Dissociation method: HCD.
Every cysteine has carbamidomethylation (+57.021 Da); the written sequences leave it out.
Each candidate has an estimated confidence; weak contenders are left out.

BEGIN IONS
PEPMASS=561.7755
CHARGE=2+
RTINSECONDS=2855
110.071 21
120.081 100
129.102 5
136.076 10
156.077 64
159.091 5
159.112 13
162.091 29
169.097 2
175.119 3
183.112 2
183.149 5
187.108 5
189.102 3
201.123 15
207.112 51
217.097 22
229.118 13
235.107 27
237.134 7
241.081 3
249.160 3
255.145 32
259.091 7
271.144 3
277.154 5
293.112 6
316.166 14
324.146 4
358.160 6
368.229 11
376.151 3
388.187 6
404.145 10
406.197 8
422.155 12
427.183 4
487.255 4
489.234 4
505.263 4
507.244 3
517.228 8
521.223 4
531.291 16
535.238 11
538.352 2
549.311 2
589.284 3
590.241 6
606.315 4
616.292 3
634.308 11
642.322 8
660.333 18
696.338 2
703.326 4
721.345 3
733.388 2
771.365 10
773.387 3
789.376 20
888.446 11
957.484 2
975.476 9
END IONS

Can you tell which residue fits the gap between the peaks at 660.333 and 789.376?
Observed difference: 129.043. Matching residue: glutamate (E). Residue mass: 129.043.

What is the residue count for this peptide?
Residue count: 9.

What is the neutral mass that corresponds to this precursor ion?
1121.536 Da, calculated as (m/z − 1.00728) × 2.

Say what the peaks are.
y1 = 156.077 | y2 = 255.145 | y3 = 368.229 | y4 = 531.291 | y5 = 660.333 | y6 = 789.376 | y7 = 888.446 | y8 = 975.476 | b2 = 235.107 | y2-H2O = 237.134 | y5-H2O = 642.322 | y6-H2O = 771.365 | b2-H2O = 217.097 | b3-H2O = 316.166 | a2 = 207.112 | internal SV-CO = 159.112 | internal SV-H2O = 169.097 | internal SV = 187.108 | internal VE-CO = 201.123 | internal VE = 229.118 | internal EE-H2O = 241.081 | internal YL-CO = 249.160 | internal EE = 259.091 | internal YL = 277.154 | internal EY = 293.112 | internal VEE = 358.160 | internal EYL-H2O = 388.187 | internal EEY-H2O = 404.145 | internal EYL = 406.197 | internal EEY = 422.155 | internal EYLV = 505.263 | internal VEEY = 521.223 | internal EEYL = 535.238 | imm. H = 110.071 | imm. F = 120.081 | imm. Y = 136.076

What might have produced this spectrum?
1. FSVEEYLVH [almost certain]

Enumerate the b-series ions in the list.
b2.

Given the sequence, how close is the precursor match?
-2.6 ppm, based on a calculated m/z of 561.7769.